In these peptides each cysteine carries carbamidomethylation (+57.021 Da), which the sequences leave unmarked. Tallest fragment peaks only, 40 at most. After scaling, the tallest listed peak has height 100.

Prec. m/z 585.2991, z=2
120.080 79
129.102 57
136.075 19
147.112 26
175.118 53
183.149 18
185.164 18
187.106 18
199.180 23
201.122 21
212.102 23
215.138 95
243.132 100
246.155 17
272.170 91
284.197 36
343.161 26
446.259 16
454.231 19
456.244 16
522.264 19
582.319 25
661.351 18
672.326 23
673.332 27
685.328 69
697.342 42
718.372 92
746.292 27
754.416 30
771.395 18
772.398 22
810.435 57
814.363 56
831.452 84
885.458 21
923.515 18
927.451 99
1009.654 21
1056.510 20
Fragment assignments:
175.118 y1 +R
246.155 y2 +A
522.264 y4 +FE
685.328 y5 +Y
814.363 y6 +E
927.451 y7 +L
243.132 b2 +LE
215.138 a2
120.080 imm(F)
136.075 imm(Y)
Call: LELEYFEAR, probability 90%
Chemical formula: C54H80N12O17; Share of listed intensity explained: 39%; Backbone bonds with an ion: 6 of 8; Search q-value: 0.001; Taxon: Caenorhabditis elegans; Order taken from the database: L1-E2, F6-E7

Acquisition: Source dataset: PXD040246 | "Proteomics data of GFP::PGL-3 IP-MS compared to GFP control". The biological source of the sample is Caenorhabditis elegans. Sample details: material: embryos; treatment: heat stress (26 °C); extract: GFP-Trap immunoprecipitation. Proteins were cut into peptides with trypsin. Tandem mass spectra were obtained on Orbitrap Exploris 480 by means of HCD fragmentation.